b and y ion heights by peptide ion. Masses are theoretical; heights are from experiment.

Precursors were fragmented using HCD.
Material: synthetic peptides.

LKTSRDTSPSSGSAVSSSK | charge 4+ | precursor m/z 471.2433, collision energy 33
mz:147.1128 int:0.10 y1
mz:204.6081 int:0.02 y4 2+
mz:234.1448 int:0.17 y2
mz:242.1863 int:0.08 b2
mz:254.1423 int:0.06 y5 2+
mz:289.6609 int:0.03 y6 2+
mz:321.1768 int:0.20 y3
mz:333.1768 int:0.02 y7 2+
mz:408.2089 int:1.00 y4
mz:445.2405 int:0.28 b8 2+
mz:493.7669 int:0.07 b9 2+
mz:507.2773 int:0.60 y5
mz:537.2829 int:0.16 b10 2+
mz:578.3144 int:0.36 y6
mz:580.7990 int:0.06 b11 2+
mz:609.3097 int:0.17 b12 2+
mz:652.8257 int:0.15 b13 2+
mz:665.3464 int:0.21 y7
mz:688.3442 int:0.07 b14 2+
mz:722.3679 int:0.09 y8
mz:809.4000 int:0.04 y9
mz:889.4738 int:0.09 b8

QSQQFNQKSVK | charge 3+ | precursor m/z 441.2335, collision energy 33
mz:147.1128 int:1.00 y1
mz:216.0979 int:0.20 b2
mz:231.1577 int:0.03 y4 2+
mz:246.1812 int:0.20 y2
mz:333.2133 int:0.56 y3
mz:344.1565 int:0.22 b3
mz:352.2085 int:0.34 y6 2+
mz:425.7427 int:0.61 y7 2+
mz:461.3082 int:0.39 y4
mz:489.7720 int:0.19 y8 2+
mz:589.3668 int:0.27 y5
mz:597.3173 int:0.07 y10 2+
mz:703.4097 int:0.41 y6
mz:850.4781 int:0.17 y7

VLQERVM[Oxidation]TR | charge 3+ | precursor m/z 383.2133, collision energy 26
mz:175.1190 int:0.01 y1
mz:213.1598 int:0.07 b2
mz:276.1666 int:0.01 y2
mz:339.6894 int:0.02 y5 2+
mz:341.2183 int:0.01 b3
mz:404.2107 int:0.12 y6 2+
mz:423.2020 int:0.01 y3
mz:436.7366 int:0.14 b7 2+
mz:468.2400 int:1.00 y7 2+
mz:522.2704 int:0.01 y4
mz:524.7820 int:0.64 y8 2+

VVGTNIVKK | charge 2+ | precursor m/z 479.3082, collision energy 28
mz:147.1128 int:0.04 y1
mz:199.1441 int:0.24 b2
mz:256.1656 int:0.02 b3
mz:275.2078 int:0.05 y2
mz:374.2762 int:0.03 y3
mz:380.2398 int:0.08 y7 2+
mz:429.7740 int:0.18 y8 2+
mz:487.3603 int:0.01 y4
mz:584.3402 int:0.01 b6
mz:601.4032 int:0.03 y5
mz:702.4509 int:0.04 y6
mz:759.4723 int:1.00 y7
mz:858.5407 int:0.17 y8

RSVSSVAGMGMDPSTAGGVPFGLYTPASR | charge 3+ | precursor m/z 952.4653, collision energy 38
mz:175.1190 int:0.14 y1
mz:262.1510 int:0.03 y2
mz:343.2088 int:0.03 b3
mz:430.2408 int:0.25 y4
mz:517.2729 int:0.04 b5
mz:531.2885 int:0.12 y5
mz:554.7929 int:0.02 y10 2+
mz:616.3413 int:0.11 b6
mz:687.3784 int:0.12 b7
mz:694.3519 int:0.21 y6
mz:744.3999 int:0.15 b8
mz:807.4359 int:0.04 y7
mz:864.4574 int:0.25 y8
mz:875.4404 int:0.15 b9
mz:932.4619 int:0.12 b10
mz:1011.5258 int:0.13 y9
mz:1063.5023 int:0.12 b11
mz:1081.5221 int:0.03 b23 2+
mz:1108.5786 int:1.00 y10
mz:1178.5293 int:0.76 b12
mz:1264.6685 int:0.05 y12
mz:1321.6899 int:0.13 y13
mz:1392.7271 int:0.04 y14
mz:1648.7418 int:0.03 b18

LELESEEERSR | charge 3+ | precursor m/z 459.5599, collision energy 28
mz:175.1190 int:0.01 y1
mz:243.1339 int:0.17 b2
mz:262.1510 int:0.01 y2
mz:274.1510 int:0.01 y4 2+
mz:338.6723 int:0.01 y5 2+
mz:356.2180 int:0.01 b3
mz:403.1936 int:0.01 y6 2+
mz:418.2521 int:0.01 y3
mz:446.7096 int:0.12 y7 2+
mz:511.2309 int:0.19 y8 2+
mz:547.2947 int:0.01 y4
mz:558.2644 int:0.01 b9 2+
mz:567.7729 int:1.00 y9 2+
mz:632.2942 int:0.37 y10 2+
mz:805.3799 int:0.01 y6
mz:892.4119 int:0.01 y7

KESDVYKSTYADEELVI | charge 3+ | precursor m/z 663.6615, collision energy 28
mz:132.1019 int:0.36 y1
mz:231.1703 int:0.26 y2
mz:258.1448 int:0.02 b2
mz:345.1768 int:0.01 b3
mz:460.2038 int:0.04 b4
mz:519.7587 int:0.01 b9 2+
mz:559.2722 int:0.12 b5
mz:601.2904 int:0.02 b10 2+
mz:636.8090 int:0.06 b11 2+
mz:694.3224 int:0.24 b12 2+
mz:722.3356 int:0.14 b6
mz:758.8438 int:0.22 b13 2+
mz:823.3651 int:1.00 b14 2+
mz:850.4305 int:0.05 b7
mz:866.4198 int:0.13 y15 2+
mz:879.9070 int:0.54 b15 2+
mz:929.4413 int:0.08 b16 2+
mz:1038.5103 int:0.02 b9
mz:1201.5735 int:0.02 b10
mz:1272.6107 int:0.02 b11
mz:1387.6376 int:0.01 b12

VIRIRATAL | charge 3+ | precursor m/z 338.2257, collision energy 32
mz:132.1019 int:0.57 y1
mz:203.1390 int:0.03 y2
mz:213.1598 int:0.07 b2
mz:319.7267 int:0.49 b5 2+
mz:355.2452 int:0.15 b6 2+
mz:369.2609 int:0.10 b3
mz:400.7587 int:0.14 y7 2+
mz:405.7690 int:1.00 b7 2+
mz:441.2876 int:0.17 b8 2+
mz:457.3007 int:0.14 y8 2+
mz:482.3449 int:0.03 b4
mz:531.3250 int:0.01 y5
mz:644.4090 int:0.02 y6
mz:709.4832 int:0.01 b6
mz:810.5308 int:0.18 b7